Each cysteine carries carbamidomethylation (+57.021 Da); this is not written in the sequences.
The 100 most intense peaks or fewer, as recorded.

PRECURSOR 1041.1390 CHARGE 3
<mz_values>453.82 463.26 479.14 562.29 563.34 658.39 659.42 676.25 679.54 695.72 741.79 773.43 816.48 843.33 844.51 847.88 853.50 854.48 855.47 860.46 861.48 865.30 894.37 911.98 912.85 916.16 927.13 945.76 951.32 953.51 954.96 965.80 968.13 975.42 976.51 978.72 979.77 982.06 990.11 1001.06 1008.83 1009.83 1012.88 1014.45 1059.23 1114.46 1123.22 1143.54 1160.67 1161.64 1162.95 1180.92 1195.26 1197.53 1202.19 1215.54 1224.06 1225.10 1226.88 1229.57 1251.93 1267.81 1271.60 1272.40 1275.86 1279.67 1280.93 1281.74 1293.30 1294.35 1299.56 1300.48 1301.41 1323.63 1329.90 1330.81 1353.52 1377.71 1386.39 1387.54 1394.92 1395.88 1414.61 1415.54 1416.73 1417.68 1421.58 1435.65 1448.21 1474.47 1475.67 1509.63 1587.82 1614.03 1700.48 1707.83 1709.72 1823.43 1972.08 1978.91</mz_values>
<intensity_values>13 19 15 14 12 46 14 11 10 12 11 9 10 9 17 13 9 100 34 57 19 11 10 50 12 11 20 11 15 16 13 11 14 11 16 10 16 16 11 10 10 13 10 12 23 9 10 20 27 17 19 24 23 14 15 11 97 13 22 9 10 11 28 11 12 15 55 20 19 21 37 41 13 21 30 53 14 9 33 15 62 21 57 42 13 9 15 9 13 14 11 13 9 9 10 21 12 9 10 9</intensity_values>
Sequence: FWEVISDEHGVDPTGT(+27.99)YQGDSDLQLER (0.75) / FWEVISDEHGVDPT(+27.99)GTYQGDSDLQLER (0.10)
Peak annotations for the leading candidate: b3 = 463.26; b4 = 562.29; y5 = 658.39; y5 isotope = 659.42; y6 = 773.43; y15^2 = 854.48; y7 = 860.46; y7 isotope = 861.48; y16^2 = 911.98; y8 = 975.42; y18^2 = 990.11; y9-18 = 1014.45; y20^2 = 1123.22; b9 = 1143.54; y10 = 1160.67; y10 isotope = 1161.64; y22^2 = 1224.06; a11 or y23-18^2 = 1271.60; y23^2 = 1280.93; b11 = 1299.56; y11 = 1323.63; y25^2 = 1394.92; b12 = 1414.61; b12 isotope = 1415.54; y12-17 = 1435.65; b26^2 = 1474.47; y13 = 1509.63; y15 = 1707.83; y18 = 1978.91

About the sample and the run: The biological material was derived from Trypanosoma cruzi Dm28c. The sample: strain: Dm28c; genotype: wild type. Protease used: trypsin. Spectra from LTQ Orbitrap XL ETD. The fragment scans are low resolution (about ±0.5 m/z).